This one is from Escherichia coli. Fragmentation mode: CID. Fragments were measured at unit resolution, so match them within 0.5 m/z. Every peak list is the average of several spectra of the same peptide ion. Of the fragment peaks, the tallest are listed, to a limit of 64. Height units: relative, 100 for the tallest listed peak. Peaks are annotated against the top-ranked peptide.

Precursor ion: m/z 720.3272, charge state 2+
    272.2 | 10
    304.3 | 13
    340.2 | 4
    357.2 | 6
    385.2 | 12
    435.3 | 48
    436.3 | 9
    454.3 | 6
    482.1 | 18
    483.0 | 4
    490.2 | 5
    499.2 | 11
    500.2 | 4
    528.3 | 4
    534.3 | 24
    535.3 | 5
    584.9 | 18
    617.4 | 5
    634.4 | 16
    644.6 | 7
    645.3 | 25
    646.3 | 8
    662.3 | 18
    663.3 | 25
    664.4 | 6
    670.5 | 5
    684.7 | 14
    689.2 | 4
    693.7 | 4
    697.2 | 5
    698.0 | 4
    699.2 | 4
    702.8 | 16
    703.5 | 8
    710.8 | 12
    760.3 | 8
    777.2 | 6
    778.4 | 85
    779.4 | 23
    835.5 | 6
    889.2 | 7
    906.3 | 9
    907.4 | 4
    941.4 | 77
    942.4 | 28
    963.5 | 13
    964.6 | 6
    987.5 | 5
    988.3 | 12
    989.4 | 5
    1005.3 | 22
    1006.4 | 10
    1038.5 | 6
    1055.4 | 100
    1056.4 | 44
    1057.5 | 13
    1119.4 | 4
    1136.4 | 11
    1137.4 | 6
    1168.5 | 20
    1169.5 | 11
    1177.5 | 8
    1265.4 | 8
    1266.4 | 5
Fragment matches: 272.2 = b3, 304.3 = y2, 357.2 = a4, 385.2 = b4, 435.3 = y3, 436.3 = y3 iso1, 482.1 = b5-NH3, 483.0 = b5-NH3 iso1, 499.2 = b5, 500.2 = b5 iso1, 528.3 = y8^2+, 534.3 = y4, 535.3 = y4 iso1, 584.9 = y9^2+, 645.3 = b6-NH3 or y5-H2O, 662.3 = b6, 663.3 = y5, 664.4 = y5 iso1, 777.2 = b7, 778.4 = y6, 779.4 = y6 iso1, 906.3 = b8, 907.4 = b8 iso1, 941.4 = y7, 942.4 = y7 iso1, 987.5 = b9-H2O, 1005.3 = b9, 1006.4 = b9 iso1, 1038.5 = y8-NH3, 1055.4 = y8, 1056.4 = y8 iso1, 1119.4 = b10-NH3, 1136.4 = b10, 1137.4 = b10 iso1, 1168.5 = y9, 1169.5 = y9 iso1, 1265.4 = b11, 1266.4 = b11 iso1
Rank 1: GDVLNYDEVMER
Assignment confidence: confident
Elemental formula: C60H94N16O23S
Monoisotopic mass: 1438.6398 Da
Share of listed intensity explained: 78%
Species: Escherichia coli